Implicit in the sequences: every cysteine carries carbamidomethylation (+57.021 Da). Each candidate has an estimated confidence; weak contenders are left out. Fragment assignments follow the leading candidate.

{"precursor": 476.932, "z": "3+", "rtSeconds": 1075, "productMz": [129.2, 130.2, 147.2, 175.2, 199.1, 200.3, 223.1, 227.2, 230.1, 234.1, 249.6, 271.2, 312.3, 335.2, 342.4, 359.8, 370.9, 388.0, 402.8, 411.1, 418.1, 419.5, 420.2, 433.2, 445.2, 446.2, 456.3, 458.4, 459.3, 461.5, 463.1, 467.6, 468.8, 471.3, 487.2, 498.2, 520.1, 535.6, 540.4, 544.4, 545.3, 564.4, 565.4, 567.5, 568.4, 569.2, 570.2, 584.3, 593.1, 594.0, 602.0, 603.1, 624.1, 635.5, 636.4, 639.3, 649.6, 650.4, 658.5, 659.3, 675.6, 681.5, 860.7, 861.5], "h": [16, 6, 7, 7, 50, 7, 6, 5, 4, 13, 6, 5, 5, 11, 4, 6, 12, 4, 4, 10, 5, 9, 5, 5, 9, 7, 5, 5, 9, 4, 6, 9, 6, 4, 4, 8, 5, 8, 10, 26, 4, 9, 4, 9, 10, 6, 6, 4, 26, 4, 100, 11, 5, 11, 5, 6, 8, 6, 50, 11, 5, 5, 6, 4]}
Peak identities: 147.2 [y1]; 234.1 [y2]; 335.2 [y3]; 564.4 [y5]; 635.5 [y6]; 544.4 [y10++]; 602.0 [y11++]; 658.5 [y12++]; 227.2 [b2]; 498.2 [b4]; 129.2 [y1-H2O]; 445.2 [y4-H2O]; 199.1 [a2]; 565.4 [y5 iso1]; 636.4 [y6 iso1]
Candidate: LIDRAPQATQTSK (firm, 99%)
Mods: none
Chemical formula: C60H105N19O21
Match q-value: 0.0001
Residues whose order the peaks leave open: A5-Q7, T9-Q10

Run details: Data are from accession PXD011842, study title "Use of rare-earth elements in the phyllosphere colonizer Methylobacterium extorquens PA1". Organism of origin: Methylorubrum extorquens PA1. Conditions of this sample: strain: PA1; material: bacterial cells; setting: in planta (Arabidopsis thaliana phyllosphere). Digestion protease: trypsin. Peptides were fragmented with HCD and the spectra were recorded on Orbitrap Fusion. Expect fragment mass errors of up to 0.5 m/z.